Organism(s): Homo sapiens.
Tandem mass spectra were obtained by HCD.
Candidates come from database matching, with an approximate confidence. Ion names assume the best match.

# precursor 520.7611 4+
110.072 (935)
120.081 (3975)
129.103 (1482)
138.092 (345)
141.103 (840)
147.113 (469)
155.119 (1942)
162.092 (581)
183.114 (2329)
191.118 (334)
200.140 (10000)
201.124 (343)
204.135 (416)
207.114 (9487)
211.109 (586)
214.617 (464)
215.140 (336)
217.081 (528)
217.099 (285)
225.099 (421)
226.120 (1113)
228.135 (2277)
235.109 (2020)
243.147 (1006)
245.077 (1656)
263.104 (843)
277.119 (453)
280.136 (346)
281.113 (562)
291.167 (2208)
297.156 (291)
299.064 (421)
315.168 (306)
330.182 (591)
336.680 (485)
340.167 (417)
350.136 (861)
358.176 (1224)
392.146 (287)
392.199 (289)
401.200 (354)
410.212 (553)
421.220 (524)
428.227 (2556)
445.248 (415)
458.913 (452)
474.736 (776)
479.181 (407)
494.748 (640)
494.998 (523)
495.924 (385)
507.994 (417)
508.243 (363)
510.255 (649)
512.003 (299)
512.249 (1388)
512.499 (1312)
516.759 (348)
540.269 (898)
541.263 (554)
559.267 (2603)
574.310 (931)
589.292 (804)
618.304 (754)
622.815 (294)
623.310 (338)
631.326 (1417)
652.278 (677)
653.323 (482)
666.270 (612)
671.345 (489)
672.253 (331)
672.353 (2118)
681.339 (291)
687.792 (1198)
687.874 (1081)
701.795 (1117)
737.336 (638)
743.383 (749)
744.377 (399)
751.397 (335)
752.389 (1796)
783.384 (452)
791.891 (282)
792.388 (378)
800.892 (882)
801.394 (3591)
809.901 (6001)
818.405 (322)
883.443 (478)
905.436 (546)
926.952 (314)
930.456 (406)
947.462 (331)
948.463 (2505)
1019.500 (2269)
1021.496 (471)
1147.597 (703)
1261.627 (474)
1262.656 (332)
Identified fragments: 110.072 -> Imm-H; 120.081 -> Imm-F; 129.103 -> y1-H2O; 147.113 -> y1; 183.114 -> internal LS-H2O; 200.140 -> a2; 201.124 -> internal LS; 204.135 -> y2; 207.114 -> internal SF-CO; 211.109 -> b2-NH3; 214.617 -> y4 2+; 217.081 -> internal DE-CO; 217.099 -> internal SF-H2O; 225.099 -> internal HS; 228.135 -> b2; 235.109 -> internal SF; 243.147 -> internal NK; 245.077 -> internal DE; 263.104 -> internal FD; 277.119 -> internal FE; 280.136 -> y5 2+; 291.167 -> y3; 297.156 -> b3-H2O; 315.168 -> b3; 336.680 -> y6 2+; 350.136 -> internal SFD; 392.146 -> internal FDE; 392.199 -> y7-H2O 2+; 401.200 -> y7 2+; 410.212 -> y4-H2O; 421.220 -> y11 3+; 428.227 -> y4; 458.913 -> y12 3+; 474.736 -> y8 2+; 479.181 -> internal SFDE; 510.255 -> y9 2+; 540.269 -> y14 3+; 559.267 -> y5; 589.292 -> y15 3+; 618.304 -> y16 3+; 622.815 -> y11-NH3 2+; 631.326 -> y11 2+; 672.353 -> y6; 743.383 -> y13-H2O 2+; 752.389 -> y13 2+; 783.384 -> y7-H2O; 800.892 -> y14-H2O 2+; 801.394 -> y7; 809.901 -> y14 2+; 883.443 -> y15 2+; 926.952 -> y16 2+; 930.456 -> y8-H2O; 948.463 -> y8; 1019.500 -> y9; 1147.597 -> y10
Ranked matches:
1. NLSFDEINKAFELMHSGK (secure, 99%)
Formula: C92H142N24O29S; Calculated mass: 2079.0095 Da; Error: +2.8 ppm; Share of listed intensity explained: 75%; Bond coverage: 16 of 17; Observed mass: 2079.015 Da; Order not shown by the fragments: N1-L2